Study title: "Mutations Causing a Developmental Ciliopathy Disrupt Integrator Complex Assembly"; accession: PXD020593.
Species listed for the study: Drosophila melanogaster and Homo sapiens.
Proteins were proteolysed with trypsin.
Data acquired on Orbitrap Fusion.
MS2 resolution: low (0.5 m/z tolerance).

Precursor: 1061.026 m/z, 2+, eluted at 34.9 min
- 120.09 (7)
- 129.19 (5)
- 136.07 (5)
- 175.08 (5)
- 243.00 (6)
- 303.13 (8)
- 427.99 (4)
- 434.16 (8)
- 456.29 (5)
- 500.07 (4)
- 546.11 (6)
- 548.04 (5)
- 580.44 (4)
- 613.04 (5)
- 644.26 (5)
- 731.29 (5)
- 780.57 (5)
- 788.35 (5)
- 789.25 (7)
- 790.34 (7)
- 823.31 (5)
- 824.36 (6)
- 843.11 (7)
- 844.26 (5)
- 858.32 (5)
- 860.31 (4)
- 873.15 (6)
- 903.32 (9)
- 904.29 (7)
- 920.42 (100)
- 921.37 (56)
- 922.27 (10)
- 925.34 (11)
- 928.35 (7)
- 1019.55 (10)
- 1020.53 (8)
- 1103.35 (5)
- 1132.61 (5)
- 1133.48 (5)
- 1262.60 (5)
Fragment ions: imm F (120.09) | imm Y (136.07) | y1 (175.08) | b3 (243.00) | b8 (789.25) | y6 (823.31) | b9 (860.31) | y7-NH3 (903.32) | y7 (920.42) | y7 iso1 (921.37) | y8 (1019.55) | y8 iso1 (1020.53) | y9 (1132.61)
Best candidate: GANC(cam)SDALAELVPPYQLFR
Certainty: confident, 99%
Other possibilities: -
Modifications: carbamidomethylation on C4; Monoisotopic mass: 2120.0361 Da; Bonds covered: 8 of 18; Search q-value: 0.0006